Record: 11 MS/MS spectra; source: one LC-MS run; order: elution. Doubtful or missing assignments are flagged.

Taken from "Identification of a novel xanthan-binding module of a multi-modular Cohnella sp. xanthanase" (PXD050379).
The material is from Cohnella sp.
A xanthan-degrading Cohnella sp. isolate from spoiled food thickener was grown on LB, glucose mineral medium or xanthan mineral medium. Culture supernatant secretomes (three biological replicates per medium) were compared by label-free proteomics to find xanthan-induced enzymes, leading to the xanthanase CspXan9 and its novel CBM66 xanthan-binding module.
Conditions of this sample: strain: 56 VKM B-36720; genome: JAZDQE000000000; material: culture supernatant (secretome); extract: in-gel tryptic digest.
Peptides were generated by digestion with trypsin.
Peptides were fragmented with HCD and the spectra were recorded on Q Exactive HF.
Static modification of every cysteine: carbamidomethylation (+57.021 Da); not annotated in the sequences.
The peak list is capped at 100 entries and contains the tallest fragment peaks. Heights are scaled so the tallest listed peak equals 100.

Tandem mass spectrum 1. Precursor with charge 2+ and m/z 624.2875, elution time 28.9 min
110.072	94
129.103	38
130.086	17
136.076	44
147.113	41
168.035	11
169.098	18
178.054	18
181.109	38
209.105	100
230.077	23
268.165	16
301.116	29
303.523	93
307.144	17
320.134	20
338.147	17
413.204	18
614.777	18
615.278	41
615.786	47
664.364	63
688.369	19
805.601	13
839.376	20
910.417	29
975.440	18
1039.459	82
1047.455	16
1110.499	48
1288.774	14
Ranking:
1) HAQ(deam)ANGFSCVR (75%)
Peak labels:
- 110.072: imm H
- 181.109: a2
- 209.105: b2
- 320.134: b3-H2O
- 338.147: b3
- 615.278: prec-H2O²⁺
- 839.376: y7
- 910.417: y8
- 1039.459: y9
- 1110.499: y10

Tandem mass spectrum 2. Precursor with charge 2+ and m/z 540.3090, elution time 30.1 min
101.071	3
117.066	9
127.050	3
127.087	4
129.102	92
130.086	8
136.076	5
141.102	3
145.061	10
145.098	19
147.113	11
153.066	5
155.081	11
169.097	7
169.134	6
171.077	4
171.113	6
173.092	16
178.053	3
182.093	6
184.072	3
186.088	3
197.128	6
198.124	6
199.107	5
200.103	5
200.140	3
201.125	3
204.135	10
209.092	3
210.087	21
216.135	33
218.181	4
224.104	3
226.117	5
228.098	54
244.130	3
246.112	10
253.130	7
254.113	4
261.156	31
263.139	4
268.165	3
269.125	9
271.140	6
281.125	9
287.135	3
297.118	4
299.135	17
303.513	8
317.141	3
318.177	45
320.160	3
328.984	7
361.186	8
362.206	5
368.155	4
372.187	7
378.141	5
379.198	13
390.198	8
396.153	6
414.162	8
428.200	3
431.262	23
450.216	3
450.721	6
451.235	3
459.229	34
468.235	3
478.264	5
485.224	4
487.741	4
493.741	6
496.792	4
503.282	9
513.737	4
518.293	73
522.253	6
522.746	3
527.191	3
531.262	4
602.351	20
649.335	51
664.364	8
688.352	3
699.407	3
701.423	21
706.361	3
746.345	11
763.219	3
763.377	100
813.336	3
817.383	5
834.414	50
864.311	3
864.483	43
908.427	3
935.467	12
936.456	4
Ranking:
1) SKYVVIENK (99%)
Calculated mass: 1078.6023 Da; Peptide ends: one end was not made by the enzyme; Order not fixed by the main ion series: none
Peak labels:
- 129.102: y1-H2O
- 130.086: y1-NH3
- 136.076: imm Y
- 147.113: y1
- 198.124: b2-H2O
- 199.107: b2-NH3
- 216.135: b2
- 244.130: y2-NH3
- 261.156: y2
- 361.186: b3-H2O
- 362.206: YVV internal
- 372.187: y3-H2O
- 379.198: b3
- 390.198: y3
- 478.264: b4
- 496.792: y8²⁺
- 503.282: y4
- 602.351: y5
- 701.423: y6
- 864.483: y7

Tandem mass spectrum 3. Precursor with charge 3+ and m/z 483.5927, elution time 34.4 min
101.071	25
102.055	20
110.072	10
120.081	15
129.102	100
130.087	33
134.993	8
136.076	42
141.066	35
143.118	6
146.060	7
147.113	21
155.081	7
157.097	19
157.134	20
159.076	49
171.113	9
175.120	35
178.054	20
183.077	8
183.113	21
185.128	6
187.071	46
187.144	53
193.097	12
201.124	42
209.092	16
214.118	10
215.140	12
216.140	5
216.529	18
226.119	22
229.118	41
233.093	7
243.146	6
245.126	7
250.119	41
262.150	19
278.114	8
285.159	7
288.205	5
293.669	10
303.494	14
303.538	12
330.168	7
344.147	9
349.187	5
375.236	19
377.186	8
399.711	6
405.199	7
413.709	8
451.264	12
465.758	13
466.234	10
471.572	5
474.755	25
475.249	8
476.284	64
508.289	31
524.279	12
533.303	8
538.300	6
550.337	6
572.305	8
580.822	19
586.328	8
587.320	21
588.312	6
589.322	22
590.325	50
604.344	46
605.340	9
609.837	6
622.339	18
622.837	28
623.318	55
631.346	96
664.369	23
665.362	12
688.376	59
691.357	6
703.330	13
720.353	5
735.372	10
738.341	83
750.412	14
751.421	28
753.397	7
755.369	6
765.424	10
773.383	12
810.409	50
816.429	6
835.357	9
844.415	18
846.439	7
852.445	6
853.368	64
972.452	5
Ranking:
1) GETIRDTAQTLSR via the M+1 peak (99%)
Calculated mass: 1446.7427 Da; Order not fixed by the main ion series: G1-E2, R5-T7
Peak labels:
- 101.071: imm Q
- 102.055: imm E
- 159.076: a2
- 175.120: y1
- 187.071: b2
- 245.126: y2-NH3
- 262.150: y2
- 293.669: y5-H2O²⁺
- 375.236: y3
- 413.709: b8-H2O²⁺
- 476.284: y4
- 524.279: y9²⁺
- 572.305: y10-NH3²⁺
- 580.822: y10²⁺
- 586.328: y5-H2O
- 587.320: y5-NH3
- 604.344: y5
- 622.339: y11-H2O²⁺
- 622.837: y11-NH3²⁺
- 631.346: y11²⁺
- 755.369: b7-H2O
- 773.383: b7
- 844.415: b8

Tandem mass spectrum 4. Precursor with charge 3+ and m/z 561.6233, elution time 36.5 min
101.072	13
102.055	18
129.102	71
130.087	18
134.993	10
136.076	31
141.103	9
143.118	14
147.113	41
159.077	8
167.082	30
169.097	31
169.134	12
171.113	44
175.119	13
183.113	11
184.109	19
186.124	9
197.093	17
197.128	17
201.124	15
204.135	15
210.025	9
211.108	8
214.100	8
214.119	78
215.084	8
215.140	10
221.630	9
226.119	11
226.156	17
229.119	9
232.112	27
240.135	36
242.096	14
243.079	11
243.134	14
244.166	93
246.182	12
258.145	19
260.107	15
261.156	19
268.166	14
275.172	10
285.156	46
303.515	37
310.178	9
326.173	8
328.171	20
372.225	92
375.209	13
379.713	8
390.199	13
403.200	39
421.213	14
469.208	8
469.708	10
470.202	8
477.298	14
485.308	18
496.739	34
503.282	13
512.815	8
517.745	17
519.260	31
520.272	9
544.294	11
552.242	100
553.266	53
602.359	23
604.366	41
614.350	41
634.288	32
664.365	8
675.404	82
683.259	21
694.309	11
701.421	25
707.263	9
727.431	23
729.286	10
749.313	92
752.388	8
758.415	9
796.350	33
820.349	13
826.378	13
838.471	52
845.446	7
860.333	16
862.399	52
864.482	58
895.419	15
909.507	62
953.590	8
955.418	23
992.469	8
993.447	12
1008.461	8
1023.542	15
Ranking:
1) GRNPQTGDEIEIPAGK via the M+1 peak (99%)
Calculated mass: 1680.8431 Da; Order not fixed by the main ion series: G1-N3, P4-D8
Peak labels:
- 101.072: imm Q
- 102.055: imm E
- 129.102: y1-H2O
- 130.087: y1-NH3
- 147.113: y1
- 186.124: y2-H2O
- 204.135: y2
- 258.145: y3-NH3
- 275.172: y3
- 328.171: b3
- 372.225: y4
- 469.208: b9-H2O²⁺
- 469.708: b9-NH3²⁺
- 485.308: y5
- 614.350: y6
- 727.431: y7
- 826.378: b8
- 838.471: y8-H2O
- 955.418: b9

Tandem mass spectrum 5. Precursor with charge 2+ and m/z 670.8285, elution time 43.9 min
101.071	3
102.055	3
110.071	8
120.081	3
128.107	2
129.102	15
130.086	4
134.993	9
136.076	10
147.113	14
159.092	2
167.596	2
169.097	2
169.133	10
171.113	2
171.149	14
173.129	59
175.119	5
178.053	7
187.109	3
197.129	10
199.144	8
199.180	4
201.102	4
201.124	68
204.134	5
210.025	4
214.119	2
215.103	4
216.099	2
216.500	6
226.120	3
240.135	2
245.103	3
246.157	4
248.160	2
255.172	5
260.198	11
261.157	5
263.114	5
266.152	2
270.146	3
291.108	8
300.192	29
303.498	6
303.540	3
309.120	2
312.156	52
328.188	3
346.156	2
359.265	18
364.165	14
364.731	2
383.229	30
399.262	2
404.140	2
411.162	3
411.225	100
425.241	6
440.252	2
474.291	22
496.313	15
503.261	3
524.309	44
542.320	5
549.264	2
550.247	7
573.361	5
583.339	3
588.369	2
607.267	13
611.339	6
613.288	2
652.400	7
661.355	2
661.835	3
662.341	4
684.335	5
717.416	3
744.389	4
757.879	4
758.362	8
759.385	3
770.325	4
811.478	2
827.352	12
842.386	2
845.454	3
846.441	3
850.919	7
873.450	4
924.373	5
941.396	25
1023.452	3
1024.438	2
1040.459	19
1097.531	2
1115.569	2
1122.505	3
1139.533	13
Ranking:
1) TVVVNGYGWCGK via the M+1 peak (99%)
Calculated mass: 1338.6391 Da; Order not fixed by the main ion series: T1-V2
Peak labels:
- 129.102: y1-H2O
- 130.086: y1-NH3
- 136.076: imm Y
- 147.113: y1
- 159.092: imm W
- 173.129: a2
- 187.109: y2-NH3
- 201.124: b2
- 204.134: y2
- 300.192: b3
- 346.156: y3-H2O
- 364.165: y3
- 399.262: b4
- 404.140: GWC internal
- 550.247: y4
- 607.267: y5
- 770.325: y6
- 827.352: y7
- 924.373: y8-NH3
- 941.396: y8
- 1040.459: y9
- 1122.505: y10-NH3
- 1139.533: y10

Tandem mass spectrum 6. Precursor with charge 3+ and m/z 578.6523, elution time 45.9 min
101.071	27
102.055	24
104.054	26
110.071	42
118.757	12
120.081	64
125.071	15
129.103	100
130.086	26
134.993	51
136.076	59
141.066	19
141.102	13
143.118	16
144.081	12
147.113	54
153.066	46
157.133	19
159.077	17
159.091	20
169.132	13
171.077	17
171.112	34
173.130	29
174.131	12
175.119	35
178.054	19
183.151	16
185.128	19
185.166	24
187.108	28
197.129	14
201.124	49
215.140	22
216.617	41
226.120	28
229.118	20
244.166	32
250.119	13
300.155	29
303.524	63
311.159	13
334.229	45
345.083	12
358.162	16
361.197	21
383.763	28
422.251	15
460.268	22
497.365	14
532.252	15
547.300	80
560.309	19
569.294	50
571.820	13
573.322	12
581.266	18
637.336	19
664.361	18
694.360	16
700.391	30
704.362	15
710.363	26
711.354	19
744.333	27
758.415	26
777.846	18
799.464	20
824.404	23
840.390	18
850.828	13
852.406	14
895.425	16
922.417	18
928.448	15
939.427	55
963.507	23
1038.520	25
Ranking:
1) DKKPIIVDNYSVWR via the M+1 peak (99%)
Calculated mass: 1731.9308 Da; Order not fixed by the main ion series: D1-V7
Peak labels:
- 136.076: imm Y
- 159.091: imm W
- 175.119: y1
- 226.120: b2-H2O
- 361.197: y2
- 460.268: y3
- 547.300: y4
- 637.336: b11²⁺
- 710.363: y5
- 824.404: y6
- 922.417: y7-NH3
- 939.427: y7

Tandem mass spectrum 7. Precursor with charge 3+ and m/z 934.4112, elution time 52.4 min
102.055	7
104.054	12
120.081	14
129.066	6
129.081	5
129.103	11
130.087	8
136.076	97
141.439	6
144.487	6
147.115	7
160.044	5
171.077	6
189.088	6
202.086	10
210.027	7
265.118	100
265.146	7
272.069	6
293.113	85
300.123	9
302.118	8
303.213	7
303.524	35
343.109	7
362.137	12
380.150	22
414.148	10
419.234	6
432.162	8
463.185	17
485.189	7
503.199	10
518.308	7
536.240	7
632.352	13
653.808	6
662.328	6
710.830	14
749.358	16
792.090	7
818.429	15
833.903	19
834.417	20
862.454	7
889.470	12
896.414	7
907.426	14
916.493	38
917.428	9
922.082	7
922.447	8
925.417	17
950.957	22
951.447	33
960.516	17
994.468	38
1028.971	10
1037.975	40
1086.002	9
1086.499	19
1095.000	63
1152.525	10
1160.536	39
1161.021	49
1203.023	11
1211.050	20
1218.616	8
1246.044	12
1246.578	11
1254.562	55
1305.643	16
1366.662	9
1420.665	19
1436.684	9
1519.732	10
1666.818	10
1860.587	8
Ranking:
1) YESTMNSSSFFVDSEEAAWNTNRK via the M+1 peak (99%)
Calculated mass: 2799.2082 Da; Order not fixed by the main ion series: Y1-E2, T21-N22
Peak labels:
- 102.055: imm E
- 104.054: imm M
- 120.081: imm F
- 129.103: y1-H2O
- 130.087: y1-NH3
- 136.076: imm Y
- 147.115: y1
- 171.077: ST-H2O internal
- 189.088: ST internal
- 265.118: a2
- 293.113: b2
- 303.213: y2
- 362.137: b3-H2O
- 380.150: b3
- 463.185: b4-H2O
- 518.308: y4
- 632.352: y5
- 710.830: y12²⁺
- 818.429: y6
- 833.903: y14²⁺
- 889.470: y7
- 907.426: y15²⁺
- 950.957: y16²⁺
- 960.516: y8
- 994.468: y17²⁺
- 1028.971: y18-H2O²⁺
- 1037.975: y18²⁺
- 1086.002: y19-H2O²⁺
- 1086.499: y19-NH3²⁺
- 1095.000: y19²⁺
- 1160.536: y20²⁺
- 1211.050: y21²⁺
- 1218.616: y10
- 1246.044: y22-NH3²⁺
- 1254.562: y22²⁺
- 1305.643: y11
- 1420.665: y12
- 1519.732: y13
- 1666.818: y14

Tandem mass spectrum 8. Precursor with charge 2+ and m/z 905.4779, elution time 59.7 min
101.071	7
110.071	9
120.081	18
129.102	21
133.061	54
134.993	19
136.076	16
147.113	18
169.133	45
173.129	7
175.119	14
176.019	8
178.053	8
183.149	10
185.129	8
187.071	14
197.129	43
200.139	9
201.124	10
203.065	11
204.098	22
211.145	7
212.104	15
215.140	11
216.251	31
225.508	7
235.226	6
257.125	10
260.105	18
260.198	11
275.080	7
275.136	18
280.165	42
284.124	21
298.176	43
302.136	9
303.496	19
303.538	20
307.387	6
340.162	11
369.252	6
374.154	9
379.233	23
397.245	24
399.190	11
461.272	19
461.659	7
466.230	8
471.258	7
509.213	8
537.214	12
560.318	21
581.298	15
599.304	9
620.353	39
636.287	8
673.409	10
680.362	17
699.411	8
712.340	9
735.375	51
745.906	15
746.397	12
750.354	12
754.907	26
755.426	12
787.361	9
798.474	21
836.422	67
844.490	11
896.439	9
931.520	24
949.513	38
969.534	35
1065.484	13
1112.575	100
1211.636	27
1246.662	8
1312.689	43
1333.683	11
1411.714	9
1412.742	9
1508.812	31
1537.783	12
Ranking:
1) DSVPVTVYLTN(deam)GFQIR (99%)
Calculated mass: 1808.9309 Da; Order not fixed by the main ion series: D1-S2, G12-I15
Peak labels:
- 101.071: imm Q
- 120.081: imm F
- 136.076: imm Y
- 175.119: y1
- 203.065: b2
- 280.165: PVT-H2O internal
- 284.124: b3-H2O
- 298.176: PVT internal
- 302.136: b3
- 397.245: VPVT internal
- 399.190: b4
- 581.298: b6-H2O
- 599.304: b6
- 620.353: y5
- 680.362: b7-H2O
- 735.375: y6
- 745.906: y13-H2O²⁺
- 746.397: y13-NH3²⁺
- 754.907: y13²⁺
- 836.422: y7
- 949.513: y8
- 1112.575: y9
- 1211.636: y10
- 1312.689: y11
- 1508.812: y13

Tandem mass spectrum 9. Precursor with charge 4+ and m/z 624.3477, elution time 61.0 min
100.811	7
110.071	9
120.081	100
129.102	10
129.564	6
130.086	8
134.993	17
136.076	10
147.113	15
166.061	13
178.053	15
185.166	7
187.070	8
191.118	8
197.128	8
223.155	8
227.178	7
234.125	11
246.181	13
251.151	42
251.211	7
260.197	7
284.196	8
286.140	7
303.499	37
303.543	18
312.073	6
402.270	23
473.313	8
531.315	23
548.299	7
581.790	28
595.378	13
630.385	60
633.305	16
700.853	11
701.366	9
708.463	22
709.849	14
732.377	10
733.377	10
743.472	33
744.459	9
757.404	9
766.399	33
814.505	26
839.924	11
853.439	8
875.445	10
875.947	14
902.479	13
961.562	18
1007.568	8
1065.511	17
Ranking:
1) IHPGNNVGIGKDDTLFALVEGVVK via the M+2 peak (99%)
Calculated mass: 2491.3435 Da; Order not fixed by the main ion series: I1-H2, P3-N6, G8-I9, G10-T14, G21-V22
Peak labels:
- 110.071: imm H
- 120.081: imm F
- 129.102: y1-H2O
- 130.086: y1-NH3
- 147.113: y1
- 187.070: EG internal
- 223.155: a2
- 246.181: y2
- 251.151: b2
- 284.196: ALV internal
- 286.140: VEG internal
- 402.270: y4
- 531.315: y5
- 630.385: y6
- 633.305: b6
- 700.853: b14-H2O²⁺
- 709.849: b14²⁺
- 732.377: b7
- 733.377: b7 iso1
- 743.472: y7
- 757.404: b15-H2O²⁺
- 766.399: b15²⁺
- 814.505: y8
- 839.924: b16²⁺
- 875.445: b17²⁺
- 875.947: b17²⁺ iso1
- 902.479: b9
- 961.562: y9

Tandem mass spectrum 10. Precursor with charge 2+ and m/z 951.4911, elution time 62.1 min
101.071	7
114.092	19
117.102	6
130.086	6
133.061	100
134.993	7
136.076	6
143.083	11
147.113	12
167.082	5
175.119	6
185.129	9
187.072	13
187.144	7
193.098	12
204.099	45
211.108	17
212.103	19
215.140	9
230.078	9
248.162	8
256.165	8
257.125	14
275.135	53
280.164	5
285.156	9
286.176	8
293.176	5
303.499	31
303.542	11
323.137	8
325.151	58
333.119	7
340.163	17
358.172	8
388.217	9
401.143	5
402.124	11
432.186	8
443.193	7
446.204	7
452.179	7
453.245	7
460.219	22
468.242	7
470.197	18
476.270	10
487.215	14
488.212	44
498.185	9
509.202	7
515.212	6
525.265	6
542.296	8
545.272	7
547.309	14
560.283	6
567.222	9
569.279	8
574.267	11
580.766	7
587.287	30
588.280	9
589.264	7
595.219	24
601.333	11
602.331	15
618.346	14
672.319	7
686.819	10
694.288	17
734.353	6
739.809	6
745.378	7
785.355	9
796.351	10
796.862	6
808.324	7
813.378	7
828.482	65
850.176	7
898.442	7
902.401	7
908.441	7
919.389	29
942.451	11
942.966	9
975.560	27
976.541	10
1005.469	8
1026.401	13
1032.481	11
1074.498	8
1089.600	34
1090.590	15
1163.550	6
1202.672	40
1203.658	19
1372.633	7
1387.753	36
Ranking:
1) NDN(deam)GLGQLNFPLAADITK (95%)
Calculated mass: 1900.9531 Da; Order not fixed by the main ion series: N1-D2, N3-G4, G6-Q7, P11-L12, D15-I16
Peak labels:
- 101.071: imm Q
- 130.086: y1-NH3
- 147.113: y1
- 230.078: b2
- 248.162: y2
- 256.165: LAA internal
- 402.124: b4
- 468.242: PLAAD internal
- 476.270: y4
- 487.215: a5
- 498.185: b5-NH3
- 515.212: b5
- 547.309: y5
- 618.346: y6
- 796.351: b8-NH3
- 813.378: b8
- 828.482: y8
- 942.966: prec-NH3²⁺
- 975.560: y9
- 1074.498: b10
- 1089.600: y10
- 1202.672: y11
- 1387.753: y13

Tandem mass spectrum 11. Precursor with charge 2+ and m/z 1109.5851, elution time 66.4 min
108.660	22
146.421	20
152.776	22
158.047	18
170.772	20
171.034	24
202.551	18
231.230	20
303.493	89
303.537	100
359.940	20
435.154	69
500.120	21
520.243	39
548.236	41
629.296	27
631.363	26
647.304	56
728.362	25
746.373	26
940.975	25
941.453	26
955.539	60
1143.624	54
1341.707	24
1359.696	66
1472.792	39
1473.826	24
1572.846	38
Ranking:
1) TW(diox)DIVVLSESTPNIEELLK (40%)
Peak labels:
- 435.154: b3
- 520.243: a4
- 548.236: b4
- 629.296: b5-H2O
- 631.363: y5
- 647.304: b5
- 728.362: b6-H2O
- 746.373: b6
- 955.539: y8
- 1143.624: y10
- 1341.707: y12-H2O
- 1359.696: y12
- 1472.792: y13